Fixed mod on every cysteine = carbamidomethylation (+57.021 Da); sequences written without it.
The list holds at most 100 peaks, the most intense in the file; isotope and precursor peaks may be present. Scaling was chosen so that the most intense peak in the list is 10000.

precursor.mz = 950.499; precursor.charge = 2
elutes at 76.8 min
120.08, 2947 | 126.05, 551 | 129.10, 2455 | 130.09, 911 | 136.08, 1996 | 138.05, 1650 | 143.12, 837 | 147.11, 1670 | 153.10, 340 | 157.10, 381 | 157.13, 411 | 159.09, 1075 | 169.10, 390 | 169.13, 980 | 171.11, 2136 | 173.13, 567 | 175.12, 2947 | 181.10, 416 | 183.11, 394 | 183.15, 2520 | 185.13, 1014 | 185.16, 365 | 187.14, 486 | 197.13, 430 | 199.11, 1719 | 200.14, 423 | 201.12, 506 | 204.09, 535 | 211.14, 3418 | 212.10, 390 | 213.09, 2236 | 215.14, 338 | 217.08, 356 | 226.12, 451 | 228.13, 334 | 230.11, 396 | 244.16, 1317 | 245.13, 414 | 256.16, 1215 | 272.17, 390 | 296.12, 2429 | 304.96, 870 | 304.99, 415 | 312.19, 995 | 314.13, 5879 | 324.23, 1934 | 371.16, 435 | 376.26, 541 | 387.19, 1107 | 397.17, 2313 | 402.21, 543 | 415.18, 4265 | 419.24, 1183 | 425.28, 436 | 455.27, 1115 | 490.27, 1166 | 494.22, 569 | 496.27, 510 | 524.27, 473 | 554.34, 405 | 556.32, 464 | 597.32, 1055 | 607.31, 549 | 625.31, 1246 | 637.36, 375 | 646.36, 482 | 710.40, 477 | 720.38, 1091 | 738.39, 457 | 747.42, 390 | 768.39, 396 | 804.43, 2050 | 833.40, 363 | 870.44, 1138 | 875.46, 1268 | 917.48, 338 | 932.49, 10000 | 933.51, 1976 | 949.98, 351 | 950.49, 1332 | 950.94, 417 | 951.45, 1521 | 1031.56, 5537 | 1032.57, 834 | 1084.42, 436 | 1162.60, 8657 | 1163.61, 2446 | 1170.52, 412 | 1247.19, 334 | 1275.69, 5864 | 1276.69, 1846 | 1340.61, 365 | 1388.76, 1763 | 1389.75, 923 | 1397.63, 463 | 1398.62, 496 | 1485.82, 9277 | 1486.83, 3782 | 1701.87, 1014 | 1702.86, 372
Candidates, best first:
* TPDTPIIMVGAGTGVAPFR [0.99]
Formula: C85H138N22O25S
Bond coverage: 15 of 18
Source protein: NADPH-dependent diflavin oxidoreductase 1 (Ndor1, A2AI05)
Residues: 449-467
Taxon: Mus musculus
Marked peaks: F immonium 120.08; int(VG-CO) 129.10; int(VG) 157.10; int(AP) 169.10; a2 171.11; y1 175.12; b2-H2O 181.10; int(PI-CO) 183.15; b2 199.11; int(PI) 211.14; int(AGT-H2O) 212.10; int(PD) 213.09; int(DT) 217.08; int(VGA) 228.13; int(AGT) 230.11; int(IM) 245.13; b3-H2O 296.12; int(TPI) 312.19; b3 314.13; int(PII) 324.23; a4 387.19; b4-H2O 397.17; y3-NH3 402.21; b4 415.18; y3 419.24; int(TPII) 425.28; int(PIIM) 455.27; y4 490.27; b5-H2O 494.22; int(PDTPI) 524.27; int(PIIMV) 554.34; a6 597.32; b6-H2O 607.31; b6 625.31; int(PDTPII) 637.36; y6 646.36; b7-H2O 720.38; b7 738.39; y7 747.42; y8 804.43; y9 875.46; y10 932.49; parent++ 950.49; y11 1031.56; y11 isotope 1032.57; y12 1162.60; y12 isotope 1163.61; y13 1275.69; y13 isotope 1276.69; y14 1388.76; y15 1485.82; y15 isotope 1486.83; y17 1701.87; y17 isotope 1702.86

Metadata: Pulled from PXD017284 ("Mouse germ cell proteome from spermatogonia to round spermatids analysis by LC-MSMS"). This sample is of Mus musculus origin. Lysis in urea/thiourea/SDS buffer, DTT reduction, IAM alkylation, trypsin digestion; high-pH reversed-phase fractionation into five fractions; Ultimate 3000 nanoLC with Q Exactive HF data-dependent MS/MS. Sample conditions: material: male germ cells; fraction: fraction 4. Digestion protease: trypsin. Spectra were acquired by HCD fragmentation; the instrument was Q Exactive HF.